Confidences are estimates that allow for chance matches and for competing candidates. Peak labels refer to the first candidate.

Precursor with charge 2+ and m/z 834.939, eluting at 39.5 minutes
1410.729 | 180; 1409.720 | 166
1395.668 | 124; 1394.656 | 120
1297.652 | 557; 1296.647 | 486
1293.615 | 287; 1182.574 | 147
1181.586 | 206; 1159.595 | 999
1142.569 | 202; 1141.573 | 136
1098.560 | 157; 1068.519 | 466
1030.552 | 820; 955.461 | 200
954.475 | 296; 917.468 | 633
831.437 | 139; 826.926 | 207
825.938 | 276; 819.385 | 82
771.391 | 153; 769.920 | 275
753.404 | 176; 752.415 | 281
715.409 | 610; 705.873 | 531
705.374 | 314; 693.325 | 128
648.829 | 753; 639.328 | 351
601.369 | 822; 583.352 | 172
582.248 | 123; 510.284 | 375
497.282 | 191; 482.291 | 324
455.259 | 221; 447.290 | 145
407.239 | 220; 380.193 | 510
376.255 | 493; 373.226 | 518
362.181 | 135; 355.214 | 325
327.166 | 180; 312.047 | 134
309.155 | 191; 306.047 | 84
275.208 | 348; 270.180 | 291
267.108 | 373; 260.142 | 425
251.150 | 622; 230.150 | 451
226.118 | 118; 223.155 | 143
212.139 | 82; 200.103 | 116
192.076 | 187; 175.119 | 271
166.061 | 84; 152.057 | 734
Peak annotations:
275.208 → y2
376.255 → y3
447.290 → y4
601.369 → y6
715.409 → y7
917.468 → y9
1030.552 → y10
1159.595 → y11
1296.647 → y12
648.829 → y12^2+
1409.720 → y13
705.374 → y13^2+
260.142 → b2
373.226 → b3
510.284 → b4
639.328 → b5
752.415 → b6
954.475 → b8
1068.519 → b9
1293.615 → b12
1394.656 → b13
583.352 → y6-H2O
1141.573 → y11-H2O
1142.569 → y11-NH3
355.214 → b3-H2O
482.291 → a4
825.938 → p-H2O^2+
212.139 → int. TK-H2O
223.155 → int. LH-CO
226.118 → int. PGA
230.150 → int. TK
251.150 → int. LH
267.108 → int. HE
327.166 → int. PGAT
362.181 → int. LHE-H2O
380.193 → int. LHE
455.259 → int. PGATK
705.873 → y13^2+ isotope
1297.652 → y12 isotope
1395.668 → b13 isotope
1410.729 → y13 isotope
Possible sequences:
- MKLHELSDNPGATKK (0.99)
Precursor neutral mass: 1667.863 Da

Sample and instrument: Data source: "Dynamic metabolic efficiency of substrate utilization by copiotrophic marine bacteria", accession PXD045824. The study's record names Alteromonas macleodii and Ruegeria pomeroyi DSS-3. The sample: strain: DSS-3; material: cells; medium: glucose + acetate. Protease: trypsin. Instrument of acquisition: Orbitrap Fusion.